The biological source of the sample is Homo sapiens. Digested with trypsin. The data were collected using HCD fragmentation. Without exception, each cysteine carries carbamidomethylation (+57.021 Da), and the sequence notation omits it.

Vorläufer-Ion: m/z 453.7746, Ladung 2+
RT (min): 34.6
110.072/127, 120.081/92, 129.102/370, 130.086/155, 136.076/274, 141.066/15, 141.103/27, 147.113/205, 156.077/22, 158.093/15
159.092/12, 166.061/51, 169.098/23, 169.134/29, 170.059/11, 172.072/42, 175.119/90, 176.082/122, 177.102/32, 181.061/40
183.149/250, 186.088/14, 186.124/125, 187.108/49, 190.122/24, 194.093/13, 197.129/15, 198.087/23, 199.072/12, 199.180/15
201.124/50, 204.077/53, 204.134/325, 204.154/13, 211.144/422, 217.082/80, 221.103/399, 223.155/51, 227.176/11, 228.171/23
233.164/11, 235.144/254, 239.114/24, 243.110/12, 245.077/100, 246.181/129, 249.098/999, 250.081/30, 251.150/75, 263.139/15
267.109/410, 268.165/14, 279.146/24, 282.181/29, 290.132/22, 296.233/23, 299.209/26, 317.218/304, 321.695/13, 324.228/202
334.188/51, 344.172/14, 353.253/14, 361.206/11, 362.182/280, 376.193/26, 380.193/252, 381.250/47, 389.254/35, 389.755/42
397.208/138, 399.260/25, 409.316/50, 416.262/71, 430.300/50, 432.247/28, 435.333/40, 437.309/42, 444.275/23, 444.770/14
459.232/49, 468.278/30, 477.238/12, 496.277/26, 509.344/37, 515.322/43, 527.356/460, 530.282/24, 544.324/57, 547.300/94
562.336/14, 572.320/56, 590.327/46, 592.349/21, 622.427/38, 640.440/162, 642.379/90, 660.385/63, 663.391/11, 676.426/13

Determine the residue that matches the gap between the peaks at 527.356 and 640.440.
Gap of 113.084 observed, consistent with residue mass 113.084 for leucine or isoleucine (L/I).

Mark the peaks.
147.11 = y1 +K; 204.13 = y2 +G; 317.22 = y3 +I; 430.30 = y4 +L; 527.36 = y5 +P; 640.44 = y6 +L; 389.25 = y7(2+) +H; 267.11 = b2 +EH; 380.19 = b3 +L; 590.33 = b5 +PL; 129.10 = y1-H2O; 130.09 = y1-NH3; 186.12 = y2-H2O; 187.11 = y2-NH3; 299.21 = y3-H2O; 249.10 = b2-H2O; 362.18 = b3-H2O; 459.23 = b4-H2O; 572.32 = b5-H2O; 239.11 = a2; 562.34 = a5; 444.77 = prec-H2O(2+); 183.15 = internal LP-CO; 199.18 = internal LI-CO; 211.14 = internal LP; 223.16 = internal HL-CO; 227.18 = internal LI; 251.15 = internal HL; 324.23 = internal LPL; 381.25 = internal PLIG; 437.31 = internal LPLI; 110.07 = immonium H

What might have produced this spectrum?
1) EHLPLIGK (prob. 99%)

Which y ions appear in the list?
y1, y2, y3, y4, y5, y6 and y7.

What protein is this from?
F-box only protein 15 (FBXO15, Q8NCQ5), residues 399 to 406.